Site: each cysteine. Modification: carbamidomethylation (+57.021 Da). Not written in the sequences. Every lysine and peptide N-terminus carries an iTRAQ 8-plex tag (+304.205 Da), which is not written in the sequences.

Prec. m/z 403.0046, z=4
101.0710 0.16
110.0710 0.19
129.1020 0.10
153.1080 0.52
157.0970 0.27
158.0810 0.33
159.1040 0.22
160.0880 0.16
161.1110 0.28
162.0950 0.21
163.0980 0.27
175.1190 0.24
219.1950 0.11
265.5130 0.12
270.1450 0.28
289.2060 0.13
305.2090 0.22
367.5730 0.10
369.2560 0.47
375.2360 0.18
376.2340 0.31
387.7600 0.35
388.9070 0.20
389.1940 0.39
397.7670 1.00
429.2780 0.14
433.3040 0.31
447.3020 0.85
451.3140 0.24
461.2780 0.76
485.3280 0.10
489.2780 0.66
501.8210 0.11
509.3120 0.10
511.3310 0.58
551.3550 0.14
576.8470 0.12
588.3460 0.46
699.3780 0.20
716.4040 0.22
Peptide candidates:
  KGVQVNSLR [near certain, 99%]
Formula: C56[13C]14H125N21[15N]2O19
Monoisotopic mass: 1607.9932 Da
Explained intensity: 46%
Backbone bonds with an ion: 7 of 8
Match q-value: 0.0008
Annotation: {"Imm-Q": 101.07, "internal GV-CO": 129.10, "internal GV": 157.10, "y1": 175.12, "b1^2": 369.26, "y3": 375.24, "b2^2": 397.77, "b3^2": 447.30, "y4": 489.28, "b4^2": 511.33, "y5": 588.35, "y6-NH3": 699.38, "y6": 716.40}

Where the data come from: Species sampled: Phaeodactylum tricornutum. Experimental condition: material: cells. Protease for the digest: trypsin. Which instrument? LTQ Orbitrap Velos.